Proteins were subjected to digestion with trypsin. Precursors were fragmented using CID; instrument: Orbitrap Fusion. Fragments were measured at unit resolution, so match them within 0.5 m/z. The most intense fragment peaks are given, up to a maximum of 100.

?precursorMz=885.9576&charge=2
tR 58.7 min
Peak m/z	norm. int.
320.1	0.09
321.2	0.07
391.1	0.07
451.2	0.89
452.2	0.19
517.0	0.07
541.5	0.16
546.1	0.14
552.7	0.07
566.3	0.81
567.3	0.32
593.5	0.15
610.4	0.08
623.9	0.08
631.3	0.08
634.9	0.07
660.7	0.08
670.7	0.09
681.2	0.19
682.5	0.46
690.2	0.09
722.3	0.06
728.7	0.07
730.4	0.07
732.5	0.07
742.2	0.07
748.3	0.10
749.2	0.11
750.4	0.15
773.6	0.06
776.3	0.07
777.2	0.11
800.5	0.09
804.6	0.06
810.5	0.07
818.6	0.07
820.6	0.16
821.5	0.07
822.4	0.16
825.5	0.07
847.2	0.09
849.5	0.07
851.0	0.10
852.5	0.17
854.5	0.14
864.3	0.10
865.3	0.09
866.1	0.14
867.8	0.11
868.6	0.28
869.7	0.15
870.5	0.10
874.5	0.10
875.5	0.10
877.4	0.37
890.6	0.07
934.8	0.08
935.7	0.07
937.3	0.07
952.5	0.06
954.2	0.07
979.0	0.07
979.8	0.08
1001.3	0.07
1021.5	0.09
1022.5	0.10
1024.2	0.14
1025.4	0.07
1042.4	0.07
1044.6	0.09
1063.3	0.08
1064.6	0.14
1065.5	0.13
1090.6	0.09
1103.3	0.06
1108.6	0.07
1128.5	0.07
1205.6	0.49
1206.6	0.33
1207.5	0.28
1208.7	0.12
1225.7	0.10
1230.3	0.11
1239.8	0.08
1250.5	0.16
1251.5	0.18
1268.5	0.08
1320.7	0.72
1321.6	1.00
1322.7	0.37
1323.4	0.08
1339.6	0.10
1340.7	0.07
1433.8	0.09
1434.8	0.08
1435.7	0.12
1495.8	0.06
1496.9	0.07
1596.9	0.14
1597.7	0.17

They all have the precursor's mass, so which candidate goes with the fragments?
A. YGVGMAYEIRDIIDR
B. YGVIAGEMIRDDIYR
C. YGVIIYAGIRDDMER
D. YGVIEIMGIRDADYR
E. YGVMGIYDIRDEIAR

Best fit: B

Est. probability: 0.99
Ions assigned:
b3	320.1
y3	451.2
y3 isotope	452.2
y8++	541.5
y4	566.3
y4 isotope	567.3
y5	681.2
b7	690.2
y14++	804.6
b10	1090.6
b11	1205.6
b11 isotope	1206.6
y10-NH3	1250.5
b12	1320.7
y11-NH3	1321.6
y11-NH3 isotope	1322.7
b13	1433.8
b13 isotope	1434.8
b14	1596.9